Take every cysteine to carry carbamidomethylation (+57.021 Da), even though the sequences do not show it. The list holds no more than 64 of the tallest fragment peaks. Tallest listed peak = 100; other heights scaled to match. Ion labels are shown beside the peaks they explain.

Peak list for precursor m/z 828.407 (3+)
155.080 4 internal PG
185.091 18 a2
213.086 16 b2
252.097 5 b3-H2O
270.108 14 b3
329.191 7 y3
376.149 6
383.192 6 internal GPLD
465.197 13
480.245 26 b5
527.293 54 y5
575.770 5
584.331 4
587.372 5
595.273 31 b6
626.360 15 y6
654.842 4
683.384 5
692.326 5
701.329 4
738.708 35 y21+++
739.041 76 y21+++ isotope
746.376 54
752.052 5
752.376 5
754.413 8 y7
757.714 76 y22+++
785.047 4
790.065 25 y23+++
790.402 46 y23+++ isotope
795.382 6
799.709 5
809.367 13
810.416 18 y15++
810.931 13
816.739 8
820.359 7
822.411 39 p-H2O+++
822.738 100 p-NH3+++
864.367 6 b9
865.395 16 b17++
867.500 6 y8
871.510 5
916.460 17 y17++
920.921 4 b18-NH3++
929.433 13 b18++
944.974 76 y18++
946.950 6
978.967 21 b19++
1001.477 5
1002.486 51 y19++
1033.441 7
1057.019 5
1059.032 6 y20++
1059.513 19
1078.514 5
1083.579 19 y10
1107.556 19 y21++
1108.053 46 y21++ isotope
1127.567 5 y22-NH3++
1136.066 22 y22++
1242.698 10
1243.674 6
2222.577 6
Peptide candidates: {"DPGPLDGPDLQASHSELQVPTPGR": "very strong"}
Formula: C106H167N31O38; Calculated mass: 2482.2088 Da; Cleavages seen: 14 of 23; Taxon: Homo sapiens; Measured neutral mass: 2482.199 Da

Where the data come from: Biological source: Homo sapiens. Note that fragmentation was by HCD.